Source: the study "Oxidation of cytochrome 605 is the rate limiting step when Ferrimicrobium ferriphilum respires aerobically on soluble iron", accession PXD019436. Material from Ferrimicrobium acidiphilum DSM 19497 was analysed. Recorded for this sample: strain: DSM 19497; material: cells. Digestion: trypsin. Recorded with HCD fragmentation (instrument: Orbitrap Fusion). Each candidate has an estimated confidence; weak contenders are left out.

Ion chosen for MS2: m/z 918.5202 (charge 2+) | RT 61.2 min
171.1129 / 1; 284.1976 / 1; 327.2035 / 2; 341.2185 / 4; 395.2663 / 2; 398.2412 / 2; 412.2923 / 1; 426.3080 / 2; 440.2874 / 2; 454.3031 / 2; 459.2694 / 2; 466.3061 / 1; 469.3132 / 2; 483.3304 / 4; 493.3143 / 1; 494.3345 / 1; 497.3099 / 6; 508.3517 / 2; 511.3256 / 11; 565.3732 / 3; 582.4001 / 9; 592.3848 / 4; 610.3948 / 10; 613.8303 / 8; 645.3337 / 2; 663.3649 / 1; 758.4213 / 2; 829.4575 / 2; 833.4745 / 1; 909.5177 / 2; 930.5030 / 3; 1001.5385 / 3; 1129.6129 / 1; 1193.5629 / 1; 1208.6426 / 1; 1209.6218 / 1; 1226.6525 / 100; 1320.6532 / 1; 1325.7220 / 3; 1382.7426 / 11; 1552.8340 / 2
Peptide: AVLGLGVPQATAIADAAAAR - 0.99
Calculated mass: 1835.0265 Da; Precursor mass error: -0.4 ppm; Bond coverage: 12 of 19; Species: Ferrimicrobium acidiphilum; Measured neutral mass: 1835.026 Da; Residues the ladder does not order: A1-V2, P8-Q9, A14-D15, A16-R20
Marked peaks: y_13 (1226.65); y_15 (1382.74); b_6 (511.33); b_7 (610.39); a_7 (582.40); y_13 2+ (613.83); b_7-H2O (592.38); b_4 (341.22); a_6 (483.33); y_10 (930.50); y_14 (1325.72); y_11 (1001.54); a_5 (426.31); y_5 (459.27); b_5 (454.30); y_9 (829.46); internal GLGV (327.20); y_8 (758.42); y_7 (645.33); parent-H2O 2+ (909.52); y_14 2+ (663.36); y_13-NH3 (1209.62); b_6-H2O (493.31); y_13-H2O (1208.64); b_3 (284.20); y_18 2+ (833.47); b_2 (171.11)